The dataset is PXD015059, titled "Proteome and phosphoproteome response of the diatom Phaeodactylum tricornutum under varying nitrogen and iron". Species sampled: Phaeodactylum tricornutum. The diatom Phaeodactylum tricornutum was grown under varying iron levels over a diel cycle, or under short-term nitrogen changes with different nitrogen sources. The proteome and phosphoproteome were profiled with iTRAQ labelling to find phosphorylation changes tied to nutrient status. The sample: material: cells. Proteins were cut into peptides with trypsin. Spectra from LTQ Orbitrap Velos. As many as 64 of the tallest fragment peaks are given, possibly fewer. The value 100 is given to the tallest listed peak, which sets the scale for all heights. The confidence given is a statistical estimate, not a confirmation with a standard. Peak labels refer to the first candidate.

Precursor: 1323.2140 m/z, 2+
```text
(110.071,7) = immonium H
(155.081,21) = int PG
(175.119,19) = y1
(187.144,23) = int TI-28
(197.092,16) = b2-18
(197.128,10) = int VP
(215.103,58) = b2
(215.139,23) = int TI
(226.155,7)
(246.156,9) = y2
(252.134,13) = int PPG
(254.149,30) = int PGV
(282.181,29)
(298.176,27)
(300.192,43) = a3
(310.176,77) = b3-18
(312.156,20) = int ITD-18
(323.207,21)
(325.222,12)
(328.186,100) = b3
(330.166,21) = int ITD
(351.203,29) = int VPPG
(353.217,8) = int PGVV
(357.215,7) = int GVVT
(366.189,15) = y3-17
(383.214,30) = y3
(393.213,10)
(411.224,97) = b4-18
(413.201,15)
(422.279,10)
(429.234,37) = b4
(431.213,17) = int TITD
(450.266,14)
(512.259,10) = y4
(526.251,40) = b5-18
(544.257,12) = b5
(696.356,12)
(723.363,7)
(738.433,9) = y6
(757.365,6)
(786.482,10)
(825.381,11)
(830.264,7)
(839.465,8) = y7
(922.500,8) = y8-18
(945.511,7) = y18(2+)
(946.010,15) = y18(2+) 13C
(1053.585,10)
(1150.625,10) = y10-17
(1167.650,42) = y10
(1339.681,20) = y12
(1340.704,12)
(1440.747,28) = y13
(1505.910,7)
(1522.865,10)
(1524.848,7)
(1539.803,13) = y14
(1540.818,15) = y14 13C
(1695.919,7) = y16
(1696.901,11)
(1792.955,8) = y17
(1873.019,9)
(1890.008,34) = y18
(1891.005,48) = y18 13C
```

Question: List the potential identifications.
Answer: (+42.01)-ATITDLVPPGVVTGDNLTTLLEHAR (high)

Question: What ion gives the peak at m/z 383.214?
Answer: Assignment for m/z 383.214: y3, i.e. the last 3 residues (HAR), charge 1+.

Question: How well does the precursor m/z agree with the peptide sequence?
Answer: Error in ppm: +2.4 (calculated m/z 1323.2109).

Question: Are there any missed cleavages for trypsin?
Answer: The peptide contains none.

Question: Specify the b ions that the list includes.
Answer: b2, b3, b4 and b5.